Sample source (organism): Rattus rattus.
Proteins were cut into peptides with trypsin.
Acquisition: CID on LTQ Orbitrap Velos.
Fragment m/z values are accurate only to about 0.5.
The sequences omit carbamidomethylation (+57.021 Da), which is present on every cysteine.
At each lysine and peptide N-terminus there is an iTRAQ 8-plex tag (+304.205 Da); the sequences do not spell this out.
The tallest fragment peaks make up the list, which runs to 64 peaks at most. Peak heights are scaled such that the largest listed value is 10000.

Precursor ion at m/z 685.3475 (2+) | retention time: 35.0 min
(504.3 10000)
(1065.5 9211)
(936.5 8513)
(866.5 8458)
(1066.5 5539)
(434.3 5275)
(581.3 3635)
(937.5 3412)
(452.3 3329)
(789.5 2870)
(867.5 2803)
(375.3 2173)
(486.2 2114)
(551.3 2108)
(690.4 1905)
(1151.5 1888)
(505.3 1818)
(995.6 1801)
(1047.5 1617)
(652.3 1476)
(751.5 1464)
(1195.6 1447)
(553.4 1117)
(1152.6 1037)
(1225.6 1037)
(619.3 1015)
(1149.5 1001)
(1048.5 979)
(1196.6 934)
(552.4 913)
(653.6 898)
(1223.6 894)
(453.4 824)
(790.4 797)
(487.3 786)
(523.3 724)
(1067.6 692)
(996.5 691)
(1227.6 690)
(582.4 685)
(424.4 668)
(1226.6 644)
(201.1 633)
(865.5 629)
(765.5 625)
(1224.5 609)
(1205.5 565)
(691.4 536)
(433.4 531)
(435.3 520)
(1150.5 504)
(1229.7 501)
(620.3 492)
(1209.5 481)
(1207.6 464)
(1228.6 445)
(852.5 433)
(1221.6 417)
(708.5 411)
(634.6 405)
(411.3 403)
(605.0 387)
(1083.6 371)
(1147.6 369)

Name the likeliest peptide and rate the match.
EFVADEAER (confidence 0.99)

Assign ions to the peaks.
375.3 y3, 504.3 y4, 619.3 y5, 690.4 y6, 789.5 y7, 936.5 y8, 434.3 b1, 581.3 b2, 751.5 b4, 866.5 b5, 995.6 b6, 1195.6 b8, 486.2 y4-H2O, 553.4 a2, 652.3 a3, 435.3 b1 isotope, 505.3 y4 isotope, 582.4 b2 isotope, 620.3 y5 isotope, 691.4 y6 isotope, 790.4 y7 isotope, 867.5 b5 isotope, 937.5 y8 isotope, 996.5 b6 isotope, 1196.6 b8 isotope

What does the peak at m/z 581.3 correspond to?
The ion at m/z 581.3 is b2, corresponding to the first 2 residues (EF), charge 1+.

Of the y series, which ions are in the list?
y3, y4, y5, y6, y7 and y8.

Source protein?
Ribosomal protein S6 kinase (Rps6ka5, D3ZY17, Rattus norvegicus), residues 229 to 237.

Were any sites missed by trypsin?
Missed sites: 0.